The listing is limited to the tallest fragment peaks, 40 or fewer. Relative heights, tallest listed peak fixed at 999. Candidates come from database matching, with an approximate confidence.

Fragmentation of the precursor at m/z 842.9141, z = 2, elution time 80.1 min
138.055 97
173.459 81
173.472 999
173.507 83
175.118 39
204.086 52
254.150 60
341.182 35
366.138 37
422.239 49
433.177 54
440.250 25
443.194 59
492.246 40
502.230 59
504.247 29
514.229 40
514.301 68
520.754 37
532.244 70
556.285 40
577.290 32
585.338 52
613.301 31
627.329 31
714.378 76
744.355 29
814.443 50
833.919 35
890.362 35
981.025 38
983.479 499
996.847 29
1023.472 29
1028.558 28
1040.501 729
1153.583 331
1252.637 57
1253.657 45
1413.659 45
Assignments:
ion	m/z
y1	175.118
b3-H2O	254.150
b4	433.177
y9++	492.246
a5	504.247
b5-H2O	514.229
y4	514.301
y10++	520.754
b5	532.244
y11++	577.290
y5	585.338
b6-H2O	627.329
y6	714.378
precursor-H2O++	833.919
y9	983.479
y10-NH3	1023.472
y10	1040.501
y11	1153.583
y12	1252.637
y13	1413.659
Candidates: {"ASLC[Carboxymethyl]VLGPGDEAPLER": 0.99}
Calculated monoisotopic mass: 1683.8138 Da
Error: -0.1 ppm
Matched intensity: 55%
Cleavages seen: 9 of 15
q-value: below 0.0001

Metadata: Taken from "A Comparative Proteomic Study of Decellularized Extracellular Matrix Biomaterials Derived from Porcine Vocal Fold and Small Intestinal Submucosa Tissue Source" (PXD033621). Sample organism: Sus scrofa. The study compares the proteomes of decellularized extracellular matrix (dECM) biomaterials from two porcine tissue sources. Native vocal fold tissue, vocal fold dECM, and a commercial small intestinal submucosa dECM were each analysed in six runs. Sample conditions: material: vocal fold; treatment: decellularized. Proteins were subjected to digestion with trypsin. The mass spectrometer was Orbitrap Fusion.